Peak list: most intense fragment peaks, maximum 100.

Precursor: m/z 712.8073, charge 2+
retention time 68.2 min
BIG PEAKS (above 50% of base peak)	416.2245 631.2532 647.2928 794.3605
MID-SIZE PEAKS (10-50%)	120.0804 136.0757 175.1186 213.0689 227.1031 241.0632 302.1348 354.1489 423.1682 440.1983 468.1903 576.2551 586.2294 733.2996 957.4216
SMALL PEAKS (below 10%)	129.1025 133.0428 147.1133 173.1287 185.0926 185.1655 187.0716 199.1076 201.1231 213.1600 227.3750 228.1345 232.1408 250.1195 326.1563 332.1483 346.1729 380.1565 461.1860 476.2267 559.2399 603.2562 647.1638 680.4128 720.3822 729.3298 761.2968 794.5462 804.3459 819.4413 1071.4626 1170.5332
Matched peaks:
  175.1186 y1 +R
  232.1408 y2 +G
  416.2245 y4 +PS
  576.2551 y5 +C(+57.02)
  647.2928 y6 +A
  794.3605 y7 +F
  957.4216 y8 +Y
  1071.4626 y9 +N
  241.0632 b2 +C(+39.99)P
  354.1489 b3 +L
  468.1903 b4 +N
  631.2532 b5 +Y
  761.2968 b6-NH3
  213.0689 a2
  326.1563 a3
  440.1983 a4
  603.2562 a5
  185.0926 internal PS
  228.1345 internal LN
  120.0804 Imm-F
  133.0428 Imm-C(cam)
  136.0757 Imm-Y
Potential peptides:
* C(+39.99)PLNYFAC(+57.02)PSGR, more likely than not

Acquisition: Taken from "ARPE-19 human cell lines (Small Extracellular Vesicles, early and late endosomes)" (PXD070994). Species of origin: Homo sapiens. Experimental condition: strain: ARPE-19; material: late endosomes; genotype: wild type. The protease here was trypsin. The peptides were measured on Q Exactive HF.